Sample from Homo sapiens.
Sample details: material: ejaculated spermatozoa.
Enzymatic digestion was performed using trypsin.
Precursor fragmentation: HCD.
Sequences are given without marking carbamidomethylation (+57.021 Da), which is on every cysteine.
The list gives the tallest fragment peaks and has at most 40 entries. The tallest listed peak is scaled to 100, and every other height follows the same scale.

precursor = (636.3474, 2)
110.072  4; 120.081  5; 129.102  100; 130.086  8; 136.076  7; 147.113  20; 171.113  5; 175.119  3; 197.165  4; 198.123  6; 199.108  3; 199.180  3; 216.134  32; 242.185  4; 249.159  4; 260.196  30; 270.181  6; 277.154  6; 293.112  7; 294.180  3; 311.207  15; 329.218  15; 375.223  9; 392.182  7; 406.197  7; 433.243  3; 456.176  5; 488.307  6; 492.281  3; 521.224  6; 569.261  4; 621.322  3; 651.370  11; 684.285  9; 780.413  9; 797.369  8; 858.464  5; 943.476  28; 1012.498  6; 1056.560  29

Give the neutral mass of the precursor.
That works out to 1270.680 Da: (m/z − 1.00728) × 2.

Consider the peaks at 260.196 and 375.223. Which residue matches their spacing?
Here the gap is 115.027, a match for aspartate (D) with its residue mass of 115.027.

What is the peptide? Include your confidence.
{"SKLYEYLDIK": "confident, 99%"}

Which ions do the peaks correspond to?
y1-H2O (129.102); y1-NH3 (130.086); immonium Y (136.076); y1 (147.113); b2-H2O (198.123); b2-NH3 (199.108); b2 (216.134); y2-H2O (242.185); LY-CO internal (249.159); y2 (260.196); LY internal (277.154); YE internal (293.112); b3-H2O (311.207); b3 (329.218); y3 (375.223); YLD internal (392.182); LYE internal (406.197); YEY internal (456.176); y4 (488.307); b4 (492.281); EYLD internal (521.224); LYEY internal (569.261); b5 (621.322); y5 (651.370); y6 (780.413); y7 (943.476); b8 (1012.498); y8 (1056.560)

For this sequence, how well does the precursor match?
With a calculated m/z of 636.3477, the error comes to -0.5 ppm.

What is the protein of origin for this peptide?
Sperm equatorial segment protein 1 (SPESP1, Q6UW49), residues 308 to 317.